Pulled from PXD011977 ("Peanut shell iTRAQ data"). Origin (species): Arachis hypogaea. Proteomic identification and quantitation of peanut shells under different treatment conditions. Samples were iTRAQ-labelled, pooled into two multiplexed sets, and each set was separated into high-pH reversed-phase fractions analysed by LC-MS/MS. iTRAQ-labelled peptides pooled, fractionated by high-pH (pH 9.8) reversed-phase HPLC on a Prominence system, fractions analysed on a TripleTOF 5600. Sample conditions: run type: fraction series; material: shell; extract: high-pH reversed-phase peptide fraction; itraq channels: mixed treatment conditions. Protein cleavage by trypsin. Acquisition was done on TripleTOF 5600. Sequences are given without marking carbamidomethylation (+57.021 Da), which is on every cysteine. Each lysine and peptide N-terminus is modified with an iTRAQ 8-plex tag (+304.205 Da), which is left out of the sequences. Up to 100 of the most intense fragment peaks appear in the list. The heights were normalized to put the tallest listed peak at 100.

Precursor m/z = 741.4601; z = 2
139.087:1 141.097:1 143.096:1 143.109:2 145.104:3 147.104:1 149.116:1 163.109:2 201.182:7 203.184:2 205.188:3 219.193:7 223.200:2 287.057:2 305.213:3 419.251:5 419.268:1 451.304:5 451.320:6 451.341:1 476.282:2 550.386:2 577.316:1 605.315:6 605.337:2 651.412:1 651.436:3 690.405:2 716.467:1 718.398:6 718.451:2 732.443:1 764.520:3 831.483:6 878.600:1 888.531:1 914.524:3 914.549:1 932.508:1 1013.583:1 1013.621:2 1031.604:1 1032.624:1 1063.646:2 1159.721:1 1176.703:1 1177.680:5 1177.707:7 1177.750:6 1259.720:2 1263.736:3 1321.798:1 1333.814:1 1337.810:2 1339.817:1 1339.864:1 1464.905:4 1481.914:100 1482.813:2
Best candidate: NGEILTVK
Confidence: very high, 99%
PTMs: only the fixed ones
Calculated mass: 1480.9075 Da
Backbone bonds with an ion: 7 of 7
Protein: Agglutinin (Ahy_B09g099017, A0A444XSM6)
Protein positions: 202-209
Interpreted peaks: 305.213 (cleaved tag); 419.251 (b1); 451.320 (y1); 476.282 (b2); 550.386 (y2); 577.316 (a3); 605.315 (b3); 651.436 (y3); 690.405 (a4); 718.398 (b4); 732.443 (p-H2O^2); 764.520 (y4); 831.483 (b5); 914.524 (b6-H2O); 1013.583 (b7-H2O); 1031.604 (b7); 1063.646 (y7); 1481.914 (p)